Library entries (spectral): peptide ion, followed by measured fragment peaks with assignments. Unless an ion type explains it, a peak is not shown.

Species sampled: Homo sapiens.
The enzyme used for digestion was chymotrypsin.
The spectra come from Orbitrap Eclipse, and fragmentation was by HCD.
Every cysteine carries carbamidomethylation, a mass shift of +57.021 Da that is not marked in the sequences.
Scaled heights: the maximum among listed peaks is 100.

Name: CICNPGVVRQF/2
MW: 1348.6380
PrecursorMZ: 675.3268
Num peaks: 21
120.080 4 imm(F)
133.043 13 a1
246.127 85 a2
247.085 3 int. CN-CO
254.150 3 int. PGV
274.122 26 b2
275.081 10 int. CN
401.732 6 y7^2
434.153 18 b3
450.245 13 y3
509.319 4 int. PGVVR
549.314 17 y4
648.382 4 y5
666.819 3 precursor-NH3^2
705.404 14 y6
785.424 6 y7-NH3
802.457 100 y7
899.472 4 y8-NH3
916.498 40 y8
1059.503 5 y9-NH3
1076.530 76 y9
How sure: confident

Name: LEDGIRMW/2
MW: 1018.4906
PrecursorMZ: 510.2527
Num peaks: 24
159.092 2 imm(W)
205.097 4 y1
215.139 48 a2
227.066 1 int. ED-H2O
243.134 18 b2
245.077 1 int. ED
286.140 1 int. DGI
327.214 2 int. GIR
336.139 2 y2
358.162 2 b3
415.184 1 b4
442.242 4 int. DGIR
458.257 1 int. GIRM
475.213 3 y3-NH3
492.240 9 y3
605.324 3 y4
662.346 53 y5
684.363 3 b6
759.362 2 y6-H2O
777.372 100 y6
787.409 2 a7
815.409 2 b7
888.404 10 y7-H2O
906.414 49 y7
How sure: confident

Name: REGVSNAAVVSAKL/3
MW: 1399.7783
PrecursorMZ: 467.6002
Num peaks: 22
132.102 17 y1
260.197 42 y2
287.172 13 int. SAK
313.154 9 b6-H2O^2
331.234 12 y3
343.174 13 b3
357.681 13 b7^2
418.266 38 y4
442.243 19 b4
511.266 23 b5-H2O
517.335 45 y5
529.277 14 b5
616.404 20 y6
643.317 100 b6
686.359 36 a7
687.452 8 y7
714.355 62 b7
757.396 27 a8
768.366 14 b8-NH3
785.389 66 b8
856.467 11 a9
884.457 14 b9
How sure: confident

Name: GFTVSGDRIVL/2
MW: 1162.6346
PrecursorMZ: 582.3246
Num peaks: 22
120.080 23 imm(F)
132.101 10 y1
173.128 19 int. TV-CO
177.102 25 a2
201.123 13 int. TV
205.097 23 b2
231.170 5 y2
288.134 21 b3-H2O
306.145 21 b3
387.203 6 b4-H2O
458.733 3 b9-NH3^2
471.273 4 y9-H2O^2
500.356 6 y4
672.405 28 y6
759.437 100 y7
820.396 12 b8
858.504 33 y8
905.484 6 a9
933.475 12 b9
959.553 24 y9
1004.553 3 a10
1032.547 5 b10
How sure: confident

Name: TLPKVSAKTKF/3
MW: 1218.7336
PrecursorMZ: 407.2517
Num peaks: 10
120.081 24 imm(F)
166.086 12 y1
187.144 100 a2
197.129 9 b2-H2O
215.139 10 b2
294.181 12 y2
454.782 8 y8^2
503.308 9 y9^2
681.393 15 y6
780.459 19 y7
How sure: confident